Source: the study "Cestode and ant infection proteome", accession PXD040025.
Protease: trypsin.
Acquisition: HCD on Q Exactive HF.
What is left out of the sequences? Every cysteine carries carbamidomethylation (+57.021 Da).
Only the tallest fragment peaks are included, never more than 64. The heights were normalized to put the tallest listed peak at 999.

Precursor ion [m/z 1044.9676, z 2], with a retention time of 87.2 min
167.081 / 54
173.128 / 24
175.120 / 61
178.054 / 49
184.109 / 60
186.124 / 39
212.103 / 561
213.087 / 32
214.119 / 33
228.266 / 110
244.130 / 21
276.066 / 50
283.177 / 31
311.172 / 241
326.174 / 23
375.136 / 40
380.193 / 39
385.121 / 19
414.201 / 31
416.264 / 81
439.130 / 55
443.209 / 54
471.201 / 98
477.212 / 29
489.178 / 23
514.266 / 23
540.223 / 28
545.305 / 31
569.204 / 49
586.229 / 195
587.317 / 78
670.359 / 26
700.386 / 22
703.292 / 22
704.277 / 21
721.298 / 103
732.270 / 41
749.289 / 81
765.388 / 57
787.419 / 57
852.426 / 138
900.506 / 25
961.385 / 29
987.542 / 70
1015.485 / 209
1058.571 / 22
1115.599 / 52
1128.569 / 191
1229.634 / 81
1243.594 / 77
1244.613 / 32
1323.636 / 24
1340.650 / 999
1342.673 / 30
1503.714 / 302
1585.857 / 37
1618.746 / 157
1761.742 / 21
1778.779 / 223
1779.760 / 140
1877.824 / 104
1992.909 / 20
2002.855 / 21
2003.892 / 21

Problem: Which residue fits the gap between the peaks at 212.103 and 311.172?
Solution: The gap equals 99.069 and corresponds to valine (V), which has a residue mass of 99.068.

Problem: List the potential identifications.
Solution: PNVCDYPDIYSGYEGALR
Estimated confidence: 0.99

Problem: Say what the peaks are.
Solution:
  175.120 y(1)
  184.109 a(2)
  186.124 int NV-28
  212.103 b(2)
  213.087 int PD
  214.119 int NV
  276.066 int CD
  283.177 a(3)
  311.172 b(3)
  326.174 int PDI
  375.136 int VCD
  416.264 y(4)
  439.130 int CDY
  443.209 a(4)
  471.201 b(4)
  489.178 int NVCD
  545.305 y(5)
  569.204 b(5)-17
  586.229 b(5)
  721.298 a(6)
  732.270 b(6)-17
  749.289 b(6)
  765.388 y(7)
  852.426 y(8)
  961.385 b(8)
  1015.485 y(9)
  1128.569 y(10)
  1243.594 y(11)
  1323.636 y(12)-17
  1340.650 y(12)
  1503.714 y(13)
  1618.746 y(14)
  1761.742 y(15)-17
  1778.779 y(15)
  1877.824 y(16)

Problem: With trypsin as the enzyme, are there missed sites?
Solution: Zero.

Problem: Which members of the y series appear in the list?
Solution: y1, y4, y5, y7, y8, y9, y10, y11, y12, y13, y14, y15 and y16.